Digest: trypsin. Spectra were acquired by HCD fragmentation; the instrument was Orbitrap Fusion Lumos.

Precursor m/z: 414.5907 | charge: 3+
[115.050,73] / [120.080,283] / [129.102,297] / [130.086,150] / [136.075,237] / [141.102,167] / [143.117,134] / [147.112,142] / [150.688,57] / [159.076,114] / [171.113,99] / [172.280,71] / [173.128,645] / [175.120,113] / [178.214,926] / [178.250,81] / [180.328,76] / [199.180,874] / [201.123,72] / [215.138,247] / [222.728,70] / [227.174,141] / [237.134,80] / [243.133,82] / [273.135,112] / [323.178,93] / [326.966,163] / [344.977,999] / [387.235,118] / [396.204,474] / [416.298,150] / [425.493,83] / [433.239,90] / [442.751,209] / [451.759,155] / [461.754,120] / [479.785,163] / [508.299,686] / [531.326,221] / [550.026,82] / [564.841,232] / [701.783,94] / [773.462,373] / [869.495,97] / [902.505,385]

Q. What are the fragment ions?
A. y1-H2O = 129.102; y1-NH3 = 130.086; y1 = 147.112; a2 = 199.180; b2 = 227.174; y5++ = 387.235; y3 = 416.298; y6-H2O++ = 442.751; y6++ = 451.759; y7++ = 508.299; y4 = 531.326; y8++ = 564.841; y5 = 773.462; y6 = 902.505

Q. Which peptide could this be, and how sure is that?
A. LLLEK[GG]DRLK
Estimated confidence: 0.99

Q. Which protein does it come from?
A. Isoform 2 of Myomegalin (PDE4DIP, Q5VU43-2), residues 82 to 90 (not unique: other genes encoding it, 1).